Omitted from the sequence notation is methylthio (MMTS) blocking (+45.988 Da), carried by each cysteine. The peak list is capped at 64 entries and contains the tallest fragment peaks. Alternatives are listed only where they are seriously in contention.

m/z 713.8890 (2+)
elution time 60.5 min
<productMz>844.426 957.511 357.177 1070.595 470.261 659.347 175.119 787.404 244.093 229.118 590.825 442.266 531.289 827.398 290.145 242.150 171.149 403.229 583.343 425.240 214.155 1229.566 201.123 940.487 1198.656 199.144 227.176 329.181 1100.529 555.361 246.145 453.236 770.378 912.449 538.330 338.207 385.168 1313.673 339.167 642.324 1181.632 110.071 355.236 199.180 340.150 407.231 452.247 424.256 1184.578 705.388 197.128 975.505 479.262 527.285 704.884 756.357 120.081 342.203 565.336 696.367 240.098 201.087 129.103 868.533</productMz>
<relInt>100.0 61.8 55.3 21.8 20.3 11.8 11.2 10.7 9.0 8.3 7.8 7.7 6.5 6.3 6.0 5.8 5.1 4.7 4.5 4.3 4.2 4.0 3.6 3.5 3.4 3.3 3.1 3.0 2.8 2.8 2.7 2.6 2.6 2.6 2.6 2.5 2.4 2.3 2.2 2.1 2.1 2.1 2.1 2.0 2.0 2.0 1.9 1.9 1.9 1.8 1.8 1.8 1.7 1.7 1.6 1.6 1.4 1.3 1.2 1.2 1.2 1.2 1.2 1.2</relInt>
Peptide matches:
- LDQLLGQQQLDR (65%)
- LDQILGQQQLDR (35%)
Observed mass: 1425.763 Da
Peak annotations (first sequence): [(844.426, "y7"), (957.511, "y8"), (357.177, "b3"), (1070.595, "y9"), (470.261, "b4"), (659.347, "y5"), (175.119, "y1"), (787.404, "y6"), (244.093, "internal-DQ"), (229.118, "b2"), (590.825, "y10-18^2+"), (442.266, "a4"), (531.289, "y4"), (827.398, "y7-17"), (290.145, "y2"), (242.150, "internal-QL"), (403.229, "y3"), (583.343, "b5"), (214.155, "internal-QL-28"), (201.123, "a2"), (940.487, "y8-17"), (1198.656, "y10"), (227.176, "internal-LL"), (329.181, "a3"), (453.236, "b4-17"), (770.378, "y6-17"), (1313.673, "y11"), (339.167, "b3-18"), (642.324, "y5-17"), (1181.632, "y10-17"), (355.236, "internal-QLL"), (199.180, "internal-LL-28"), (340.150, "b3-17"), (452.247, "b4-18"), (705.388, "precursor-18^2+ M+1"), (479.262, "y8^2+"), (527.285, "y9-17^2+"), (704.884, "precursor-18^2+"), (565.336, "b5-18")]

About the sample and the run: In terms of species, the sample is from Rattus norvegicus. Digestion was done with trypsin. Instrument: Orbitrap Exploris 480 (fragmentation by HCD).